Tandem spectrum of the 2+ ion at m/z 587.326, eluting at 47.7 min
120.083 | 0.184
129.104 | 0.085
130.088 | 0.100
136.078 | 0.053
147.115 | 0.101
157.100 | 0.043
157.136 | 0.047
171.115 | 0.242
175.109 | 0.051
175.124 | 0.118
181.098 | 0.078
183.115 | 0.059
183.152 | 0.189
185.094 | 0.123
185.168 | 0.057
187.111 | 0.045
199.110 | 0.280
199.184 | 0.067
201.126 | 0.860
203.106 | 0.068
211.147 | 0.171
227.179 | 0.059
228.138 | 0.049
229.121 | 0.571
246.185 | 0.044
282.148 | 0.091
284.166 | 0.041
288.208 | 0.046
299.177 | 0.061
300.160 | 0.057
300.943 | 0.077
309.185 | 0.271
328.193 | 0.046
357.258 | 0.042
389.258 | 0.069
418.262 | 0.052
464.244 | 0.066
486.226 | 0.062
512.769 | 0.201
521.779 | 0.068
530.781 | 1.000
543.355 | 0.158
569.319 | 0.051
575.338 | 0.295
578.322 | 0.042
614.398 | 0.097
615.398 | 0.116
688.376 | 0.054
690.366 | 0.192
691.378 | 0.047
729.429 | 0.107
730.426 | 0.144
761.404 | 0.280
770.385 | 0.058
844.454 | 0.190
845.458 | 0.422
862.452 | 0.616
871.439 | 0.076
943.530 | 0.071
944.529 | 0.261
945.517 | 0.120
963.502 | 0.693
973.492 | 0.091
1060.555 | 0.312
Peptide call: IPTTADWTIR
Probability: 99%
Modified residues: none | Explained intensity: 41% | Backbone bonds with an ion: 9 of 9 | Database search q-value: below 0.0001 | Observed mass: 1172.637 Da | Residues the ladder does not order: none
Fragment assignments:
175.124	y1
183.152	a2
211.147	b2
282.148	int(PTT-H2O)
288.208	y2
300.160	int(PTT)
389.258	y3
486.226	int(PTTAD)
521.779	y9-H2O²⁺
530.781	y9²⁺
575.338	y4
578.322	precursor-H2O²⁺
690.366	y5
761.404	y6
862.452	y7
963.502	y8
1060.555	y9

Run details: Sample details: material: bacterial cells; medium: meat simulation medium; time: exponential growth phase. The proteins underwent trypsin digestion. The spectra come from Q Exactive HF-X, and fragmentation was by HCD.